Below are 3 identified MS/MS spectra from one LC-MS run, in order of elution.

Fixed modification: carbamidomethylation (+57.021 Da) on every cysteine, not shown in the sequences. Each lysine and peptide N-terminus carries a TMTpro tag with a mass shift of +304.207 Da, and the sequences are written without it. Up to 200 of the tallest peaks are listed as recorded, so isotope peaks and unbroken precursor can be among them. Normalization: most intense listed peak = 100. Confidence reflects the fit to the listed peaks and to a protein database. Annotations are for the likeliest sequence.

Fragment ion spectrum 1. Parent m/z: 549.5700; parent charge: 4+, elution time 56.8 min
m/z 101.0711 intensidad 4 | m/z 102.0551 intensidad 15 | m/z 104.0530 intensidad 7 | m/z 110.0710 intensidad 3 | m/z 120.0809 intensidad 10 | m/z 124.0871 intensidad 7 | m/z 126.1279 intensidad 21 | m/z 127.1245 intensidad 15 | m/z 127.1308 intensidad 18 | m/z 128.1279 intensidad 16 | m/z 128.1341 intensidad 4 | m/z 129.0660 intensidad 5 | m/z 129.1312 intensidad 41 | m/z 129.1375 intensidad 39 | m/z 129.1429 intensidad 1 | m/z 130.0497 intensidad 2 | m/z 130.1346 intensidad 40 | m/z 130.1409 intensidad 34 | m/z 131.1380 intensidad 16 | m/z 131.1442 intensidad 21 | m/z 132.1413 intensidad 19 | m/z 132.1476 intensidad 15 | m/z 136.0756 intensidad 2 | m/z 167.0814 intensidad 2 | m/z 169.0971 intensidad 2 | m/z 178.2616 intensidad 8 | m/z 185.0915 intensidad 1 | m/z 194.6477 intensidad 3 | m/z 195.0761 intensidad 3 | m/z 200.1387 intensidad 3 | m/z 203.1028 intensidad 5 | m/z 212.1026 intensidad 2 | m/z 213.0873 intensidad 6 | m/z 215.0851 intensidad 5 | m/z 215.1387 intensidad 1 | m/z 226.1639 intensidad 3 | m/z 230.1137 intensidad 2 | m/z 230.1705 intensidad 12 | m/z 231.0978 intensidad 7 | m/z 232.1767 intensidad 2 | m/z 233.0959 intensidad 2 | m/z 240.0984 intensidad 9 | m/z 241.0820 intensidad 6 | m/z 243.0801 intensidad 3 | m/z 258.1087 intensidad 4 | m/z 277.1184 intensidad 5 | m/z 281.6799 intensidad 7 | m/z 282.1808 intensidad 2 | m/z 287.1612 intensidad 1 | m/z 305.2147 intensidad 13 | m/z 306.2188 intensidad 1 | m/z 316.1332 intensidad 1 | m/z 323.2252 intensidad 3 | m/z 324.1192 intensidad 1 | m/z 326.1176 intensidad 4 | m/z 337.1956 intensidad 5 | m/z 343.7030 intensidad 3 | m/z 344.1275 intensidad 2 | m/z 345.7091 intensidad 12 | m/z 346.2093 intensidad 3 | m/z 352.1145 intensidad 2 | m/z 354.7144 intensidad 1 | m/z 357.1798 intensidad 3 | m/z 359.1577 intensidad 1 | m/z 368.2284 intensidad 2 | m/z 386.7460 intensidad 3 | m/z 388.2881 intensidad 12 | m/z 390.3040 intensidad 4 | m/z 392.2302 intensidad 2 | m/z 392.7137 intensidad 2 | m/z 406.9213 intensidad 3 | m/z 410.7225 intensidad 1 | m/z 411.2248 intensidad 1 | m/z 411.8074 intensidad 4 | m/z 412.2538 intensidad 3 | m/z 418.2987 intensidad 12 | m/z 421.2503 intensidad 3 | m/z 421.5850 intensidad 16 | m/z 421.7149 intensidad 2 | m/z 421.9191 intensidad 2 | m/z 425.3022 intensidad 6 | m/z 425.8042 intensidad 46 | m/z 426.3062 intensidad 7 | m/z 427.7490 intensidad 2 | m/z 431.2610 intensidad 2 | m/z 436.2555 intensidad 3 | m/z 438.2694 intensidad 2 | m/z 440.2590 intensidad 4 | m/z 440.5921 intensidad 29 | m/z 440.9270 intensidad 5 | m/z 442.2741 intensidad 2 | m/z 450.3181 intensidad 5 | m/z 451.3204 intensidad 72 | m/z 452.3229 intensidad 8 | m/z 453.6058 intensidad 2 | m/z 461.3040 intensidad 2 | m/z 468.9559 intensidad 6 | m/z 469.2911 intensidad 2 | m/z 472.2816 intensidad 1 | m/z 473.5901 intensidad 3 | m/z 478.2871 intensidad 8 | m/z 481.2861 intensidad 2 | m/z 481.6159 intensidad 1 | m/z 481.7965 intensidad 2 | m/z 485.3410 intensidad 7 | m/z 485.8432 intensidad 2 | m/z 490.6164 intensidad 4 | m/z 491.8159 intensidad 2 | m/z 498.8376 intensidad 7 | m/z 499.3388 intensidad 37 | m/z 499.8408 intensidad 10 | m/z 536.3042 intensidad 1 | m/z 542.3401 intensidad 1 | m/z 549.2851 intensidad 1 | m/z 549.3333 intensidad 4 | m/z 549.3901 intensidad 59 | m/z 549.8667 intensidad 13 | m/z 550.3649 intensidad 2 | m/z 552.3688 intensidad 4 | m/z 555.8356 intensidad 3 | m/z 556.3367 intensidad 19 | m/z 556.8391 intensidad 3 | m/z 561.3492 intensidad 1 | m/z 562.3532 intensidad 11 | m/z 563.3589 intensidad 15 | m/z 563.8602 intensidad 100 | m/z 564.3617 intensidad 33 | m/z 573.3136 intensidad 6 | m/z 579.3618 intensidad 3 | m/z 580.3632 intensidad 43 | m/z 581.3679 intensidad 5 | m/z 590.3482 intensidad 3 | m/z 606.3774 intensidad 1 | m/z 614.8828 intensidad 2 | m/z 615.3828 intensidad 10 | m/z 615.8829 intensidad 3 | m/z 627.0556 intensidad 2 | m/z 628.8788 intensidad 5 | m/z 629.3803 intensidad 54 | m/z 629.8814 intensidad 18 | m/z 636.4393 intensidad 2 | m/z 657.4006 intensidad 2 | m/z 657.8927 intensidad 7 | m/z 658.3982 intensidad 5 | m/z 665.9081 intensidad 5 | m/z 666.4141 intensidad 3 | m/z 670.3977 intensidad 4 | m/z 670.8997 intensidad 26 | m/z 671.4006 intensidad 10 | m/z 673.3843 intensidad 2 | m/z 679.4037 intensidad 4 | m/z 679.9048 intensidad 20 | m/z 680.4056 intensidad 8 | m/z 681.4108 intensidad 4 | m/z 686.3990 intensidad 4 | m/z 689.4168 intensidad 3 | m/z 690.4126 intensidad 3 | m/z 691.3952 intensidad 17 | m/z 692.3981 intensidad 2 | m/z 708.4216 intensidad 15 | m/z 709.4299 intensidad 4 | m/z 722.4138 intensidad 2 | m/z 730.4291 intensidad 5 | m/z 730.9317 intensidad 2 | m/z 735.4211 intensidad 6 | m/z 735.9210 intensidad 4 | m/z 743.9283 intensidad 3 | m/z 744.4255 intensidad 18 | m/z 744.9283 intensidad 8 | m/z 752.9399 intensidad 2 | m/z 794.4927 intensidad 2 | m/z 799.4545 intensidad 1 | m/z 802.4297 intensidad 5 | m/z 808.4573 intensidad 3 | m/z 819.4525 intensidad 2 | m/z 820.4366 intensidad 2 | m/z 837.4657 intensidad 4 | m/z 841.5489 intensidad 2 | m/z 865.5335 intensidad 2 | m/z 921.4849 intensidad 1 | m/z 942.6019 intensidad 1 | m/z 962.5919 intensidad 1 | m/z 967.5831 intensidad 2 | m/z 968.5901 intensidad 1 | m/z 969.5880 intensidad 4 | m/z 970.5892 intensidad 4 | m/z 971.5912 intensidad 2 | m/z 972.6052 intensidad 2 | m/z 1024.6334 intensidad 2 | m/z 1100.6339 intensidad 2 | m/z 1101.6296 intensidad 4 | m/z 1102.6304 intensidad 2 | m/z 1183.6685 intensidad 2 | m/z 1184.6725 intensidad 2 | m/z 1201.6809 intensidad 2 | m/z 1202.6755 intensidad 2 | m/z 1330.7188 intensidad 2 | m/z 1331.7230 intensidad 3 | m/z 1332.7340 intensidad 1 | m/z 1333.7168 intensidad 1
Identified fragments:
101.0711 → Q immonium
102.0551 → E immonium
104.0530 → M immonium
120.0809 → F immonium
126.1279 → reporter ion
127.1245 → reporter ion
127.1308 → reporter ion
128.1279 → reporter ion
128.1341 → reporter ion
129.1312 → reporter ion
129.1375 → reporter ion
129.1429 → reporter ion
130.1346 → reporter ion
130.1409 → reporter ion
131.1380 → reporter ion
131.1442 → reporter ion
132.1413 → reporter ion
132.1476 → reporter ion
203.1028 → int TE-CO
213.0873 → int TE-H2O
215.0851 → int MT-H2O
226.1639 → y1++
230.1137 → int EQ-CO
231.0978 → int TE
233.0959 → int MT
240.0984 → int EQ-H2O
258.1087 → int EQ
277.1184 → int FE
281.6799 → y2-H2O++
282.1808 → y2-H2O++ iso1
305.2147 → whole tag
306.2188 → whole tag iso1
345.7091 → y3-H2O++
346.2093 → y3-H2O++ iso1
354.7144 → y3++
359.1577 → int TEQ
390.3040 → a1
410.7225 → y4-NH3++
411.2248 → y4-NH3++ iso1
418.2987 → b1
425.8042 → b2++
426.3062 → b2++ iso1
451.3204 → y1
452.3229 → y1 iso1
499.3388 → b3++
499.8408 → b3++ iso1
562.3532 → y2-H2O
563.8602 → b4++
564.3617 → b4++ iso1
580.3632 → y2
581.3679 → y2 iso1
629.3803 → b5++
629.8814 → b5++ iso1
670.8997 → b6-H2O++
671.4006 → b6-H2O++ iso1
679.9048 → b6++
680.4056 → b6++ iso1
690.4126 → y3-H2O
691.3952 → y3-NH3
692.3981 → y3-NH3 iso1
708.4216 → y3
709.4299 → y3 iso1
735.4211 → b7-H2O++
735.9210 → b7-H2O++ iso1
744.4255 → b7++
744.9283 → b7++ iso1
799.4545 → b8-H2O++
808.4573 → b8++
819.4525 → y4-H2O
820.4366 → y4-NH3
837.4657 → y4
921.4849 → y5-NH3
Assignment: LKFEMTEQEK
How sure: 0.99
Runners-up: n/a
Modified residues: only the fixed ones
Share of listed intensity explained: 66%
Organism: Mus musculus
Further peaks fit a co-eluting peptide: MHLPALETK (3+), giving y2 552.3688, b2 573.3136, y3 681.4108, b3 686.3990, y4 794.4927, y5 865.5335, y6 962.5919

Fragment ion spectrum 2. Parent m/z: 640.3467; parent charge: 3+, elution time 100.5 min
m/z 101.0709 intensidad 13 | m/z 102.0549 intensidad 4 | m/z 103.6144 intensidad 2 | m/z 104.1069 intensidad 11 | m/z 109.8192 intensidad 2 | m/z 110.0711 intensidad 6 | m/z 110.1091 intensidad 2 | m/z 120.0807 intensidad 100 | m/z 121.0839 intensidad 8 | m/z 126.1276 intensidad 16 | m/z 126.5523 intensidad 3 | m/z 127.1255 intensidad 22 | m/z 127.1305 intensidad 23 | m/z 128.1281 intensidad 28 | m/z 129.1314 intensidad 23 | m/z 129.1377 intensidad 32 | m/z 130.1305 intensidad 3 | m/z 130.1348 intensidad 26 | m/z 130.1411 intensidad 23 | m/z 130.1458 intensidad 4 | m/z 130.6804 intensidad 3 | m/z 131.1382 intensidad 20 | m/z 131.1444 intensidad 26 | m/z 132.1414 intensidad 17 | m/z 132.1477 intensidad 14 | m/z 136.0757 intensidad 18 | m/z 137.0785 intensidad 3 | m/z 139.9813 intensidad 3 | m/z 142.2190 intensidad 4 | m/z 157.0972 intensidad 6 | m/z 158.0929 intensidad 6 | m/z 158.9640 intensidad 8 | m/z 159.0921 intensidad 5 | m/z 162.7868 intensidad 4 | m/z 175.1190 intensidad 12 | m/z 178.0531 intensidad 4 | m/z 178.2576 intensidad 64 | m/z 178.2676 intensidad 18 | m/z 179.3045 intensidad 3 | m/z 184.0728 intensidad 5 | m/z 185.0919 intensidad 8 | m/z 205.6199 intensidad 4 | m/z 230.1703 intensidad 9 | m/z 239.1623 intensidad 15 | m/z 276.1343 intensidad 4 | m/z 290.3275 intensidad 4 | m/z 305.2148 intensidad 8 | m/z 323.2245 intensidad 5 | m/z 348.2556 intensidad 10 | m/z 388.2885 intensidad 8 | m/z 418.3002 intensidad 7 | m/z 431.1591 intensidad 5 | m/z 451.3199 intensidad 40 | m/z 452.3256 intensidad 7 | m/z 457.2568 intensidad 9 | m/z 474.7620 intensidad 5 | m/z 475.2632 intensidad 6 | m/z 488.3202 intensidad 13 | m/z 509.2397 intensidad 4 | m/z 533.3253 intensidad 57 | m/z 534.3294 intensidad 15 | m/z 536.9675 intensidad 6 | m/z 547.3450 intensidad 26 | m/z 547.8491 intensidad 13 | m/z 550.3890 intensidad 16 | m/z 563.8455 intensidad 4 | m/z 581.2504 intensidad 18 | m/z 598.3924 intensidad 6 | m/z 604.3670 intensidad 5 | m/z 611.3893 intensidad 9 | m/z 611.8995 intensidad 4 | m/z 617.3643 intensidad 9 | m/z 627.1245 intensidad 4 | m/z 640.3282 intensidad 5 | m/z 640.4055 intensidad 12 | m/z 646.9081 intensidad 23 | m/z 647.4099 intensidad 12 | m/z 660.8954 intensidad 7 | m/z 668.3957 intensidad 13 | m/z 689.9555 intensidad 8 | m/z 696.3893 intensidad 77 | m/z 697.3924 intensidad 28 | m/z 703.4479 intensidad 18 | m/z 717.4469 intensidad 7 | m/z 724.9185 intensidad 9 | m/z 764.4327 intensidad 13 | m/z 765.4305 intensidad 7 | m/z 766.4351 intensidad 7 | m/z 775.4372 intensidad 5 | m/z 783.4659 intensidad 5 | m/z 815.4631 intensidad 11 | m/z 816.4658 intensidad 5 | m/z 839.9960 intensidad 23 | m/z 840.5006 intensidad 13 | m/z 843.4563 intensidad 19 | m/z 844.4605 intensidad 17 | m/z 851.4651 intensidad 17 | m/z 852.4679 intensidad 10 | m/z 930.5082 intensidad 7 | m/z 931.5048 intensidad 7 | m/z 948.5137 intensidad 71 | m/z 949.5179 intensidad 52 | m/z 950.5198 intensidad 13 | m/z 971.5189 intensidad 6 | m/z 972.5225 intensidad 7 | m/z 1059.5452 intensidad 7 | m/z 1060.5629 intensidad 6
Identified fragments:
101.0709 → Q immonium
102.0549 → E immonium
120.0807 → F immonium
121.0839 → F immonium iso1
126.1276 → reporter ion
127.1255 → reporter ion
127.1305 → reporter ion
128.1281 → reporter ion
129.1314 → reporter ion
129.1377 → reporter ion
130.1305 → reporter ion
130.1348 → reporter ion
130.1411 → reporter ion
130.1458 → reporter ion
131.1382 → reporter ion
131.1444 → reporter ion
132.1414 → reporter ion
132.1477 → reporter ion
136.0757 → Y immonium
137.0785 → Y immonium iso1
157.0972 → int PS-CO
158.0929 → y1-NH3
175.1190 → y1
185.0919 → int PS
276.1343 → int FQ
305.2148 → whole tag
418.3002 → b1
474.7620 → y8++
475.2632 → y8++ iso1
488.3202 → y4
533.3253 → b2
534.3294 → b2 iso1
617.3643 → y5
668.3957 → a3
696.3893 → b3
697.3924 → b3 iso1
764.4327 → y6
765.4305 → y6 iso1
815.4631 → a4
816.4658 → a4 iso1
843.4563 → b4
844.4605 → b4 iso1
851.4651 → y7
852.4679 → y7 iso1
930.5082 → y8-H2O
931.5048 → y8-H2O iso1
948.5137 → y8
949.5179 → y8 iso1
950.5198 → y8 iso2
971.5189 → b5
972.5225 → b5 iso1
1059.5452 → y9-NH3
Assignment: LDYFQPSFESLIR
How sure: 0.99
Runners-up: n/a
Modified residues: only the fixed ones
Share of listed intensity explained: 64%
Organism: Mus musculus

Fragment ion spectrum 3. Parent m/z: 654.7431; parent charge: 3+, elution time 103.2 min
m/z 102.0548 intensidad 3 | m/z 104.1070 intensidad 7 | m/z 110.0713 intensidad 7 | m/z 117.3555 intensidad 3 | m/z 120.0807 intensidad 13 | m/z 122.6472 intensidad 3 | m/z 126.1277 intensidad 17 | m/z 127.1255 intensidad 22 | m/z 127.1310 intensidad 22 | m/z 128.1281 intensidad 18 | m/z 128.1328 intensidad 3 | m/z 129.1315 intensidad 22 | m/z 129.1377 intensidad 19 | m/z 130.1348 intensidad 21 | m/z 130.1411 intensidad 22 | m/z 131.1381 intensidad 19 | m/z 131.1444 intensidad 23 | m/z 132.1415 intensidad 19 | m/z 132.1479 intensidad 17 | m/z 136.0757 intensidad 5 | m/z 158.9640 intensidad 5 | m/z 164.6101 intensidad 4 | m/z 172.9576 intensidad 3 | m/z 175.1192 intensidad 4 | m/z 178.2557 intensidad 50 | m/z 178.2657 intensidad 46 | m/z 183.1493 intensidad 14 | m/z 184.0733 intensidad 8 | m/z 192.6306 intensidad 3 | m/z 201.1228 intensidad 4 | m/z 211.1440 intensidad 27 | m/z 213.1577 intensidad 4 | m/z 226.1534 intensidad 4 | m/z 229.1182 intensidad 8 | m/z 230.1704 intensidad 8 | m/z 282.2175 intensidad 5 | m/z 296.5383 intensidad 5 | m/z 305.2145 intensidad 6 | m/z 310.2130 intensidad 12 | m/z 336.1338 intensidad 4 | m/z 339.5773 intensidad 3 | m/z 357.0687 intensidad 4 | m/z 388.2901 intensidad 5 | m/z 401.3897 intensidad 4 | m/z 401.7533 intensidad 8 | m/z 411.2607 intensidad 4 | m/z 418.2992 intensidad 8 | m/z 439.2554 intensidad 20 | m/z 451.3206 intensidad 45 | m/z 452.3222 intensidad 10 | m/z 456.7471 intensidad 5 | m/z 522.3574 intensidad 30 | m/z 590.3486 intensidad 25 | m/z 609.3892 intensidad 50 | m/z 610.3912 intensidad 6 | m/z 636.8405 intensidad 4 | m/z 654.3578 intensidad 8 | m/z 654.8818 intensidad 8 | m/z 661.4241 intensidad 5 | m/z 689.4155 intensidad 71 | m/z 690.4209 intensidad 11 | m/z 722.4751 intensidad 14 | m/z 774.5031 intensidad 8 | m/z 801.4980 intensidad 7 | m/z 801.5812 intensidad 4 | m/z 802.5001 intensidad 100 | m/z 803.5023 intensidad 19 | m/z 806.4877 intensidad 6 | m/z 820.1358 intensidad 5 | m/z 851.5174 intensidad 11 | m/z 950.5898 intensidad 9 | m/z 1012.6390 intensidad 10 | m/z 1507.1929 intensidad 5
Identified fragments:
102.0548 → E immonium
126.1277 → reporter ion
127.1255 → reporter ion
127.1310 → reporter ion
128.1281 → reporter ion
128.1328 → reporter ion
129.1315 → reporter ion
129.1377 → reporter ion
130.1348 → reporter ion
130.1411 → reporter ion
131.1381 → reporter ion
131.1444 → reporter ion
132.1415 → reporter ion
132.1479 → reporter ion
183.1493 → int IP-CO
201.1228 → int LS
211.1440 → int IP
229.1182 → int VE
305.2145 → whole tag
310.2130 → int VIP
439.2554 → int PLVE
451.3206 → y1
452.3222 → y1 iso1
522.3574 → y2
590.3486 → b3
609.3892 → y3
610.3912 → y3 iso1
661.4241 → a4
689.4155 → b4
690.4209 → b4 iso1
722.4751 → y4
774.5031 → a5
802.5001 → b5
803.5023 → b5 iso1
851.5174 → y5
950.5898 → y6
1012.6390 → b7
Assignment: DGLVIPLVELSAK
How sure: 0.99
Runners-up: n/a
Modified residues: only the fixed ones
Share of listed intensity explained: 73%
Organism: Mus musculus

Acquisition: The specimen is from Mus musculus. Experimental condition: material: heart. The proteins had been digested by trypsin. Spectra from Orbitrap Fusion Lumos, fragmentation method HCD.